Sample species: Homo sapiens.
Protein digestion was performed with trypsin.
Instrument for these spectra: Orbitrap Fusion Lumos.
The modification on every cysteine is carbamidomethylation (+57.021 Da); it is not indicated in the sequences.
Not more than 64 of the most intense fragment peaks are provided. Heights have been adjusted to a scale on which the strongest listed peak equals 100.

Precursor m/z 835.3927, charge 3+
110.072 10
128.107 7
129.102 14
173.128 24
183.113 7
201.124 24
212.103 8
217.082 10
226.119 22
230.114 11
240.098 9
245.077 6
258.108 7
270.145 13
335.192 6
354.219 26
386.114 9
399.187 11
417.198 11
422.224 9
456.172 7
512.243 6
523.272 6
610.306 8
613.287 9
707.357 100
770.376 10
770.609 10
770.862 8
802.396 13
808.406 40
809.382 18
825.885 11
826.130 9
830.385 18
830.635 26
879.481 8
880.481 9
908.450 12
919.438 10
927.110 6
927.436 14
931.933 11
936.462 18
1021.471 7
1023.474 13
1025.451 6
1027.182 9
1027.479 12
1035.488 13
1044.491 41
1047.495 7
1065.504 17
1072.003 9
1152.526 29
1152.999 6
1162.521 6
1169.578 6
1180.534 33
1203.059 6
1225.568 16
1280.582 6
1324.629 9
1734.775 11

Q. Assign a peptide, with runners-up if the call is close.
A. VTSEPQKPNEDVDEQTPSTSSTK
Match confidence: firm

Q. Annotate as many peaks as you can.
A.
ion	m/z
y3	335.192
y4	422.224
y5	523.272
y6	610.306
y7	707.357
y8	808.406
y9	936.462
y10	1065.504
y11	1180.534
y16	1734.775
y17++	931.933
y19++	1044.491
y21++	1152.526
y22++	1203.059
b2	201.124
b4	417.198
b11	1225.568
b11++	613.287
b12	1324.629
y1-H2O	129.102
y9-NH3	919.438
y10-H2O	1047.495
y11-H2O	1162.521
y19-H2O++	1035.488
b2-H2O	183.113
b3-H2O	270.145
b4-H2O	399.187
a2	173.128
internal PN	212.103
internal SE	217.082
internal PQ	226.119
internal QT	230.114
internal EQ-H2O	240.098
internal ED	245.077
internal EQ	258.108
internal PNED	456.172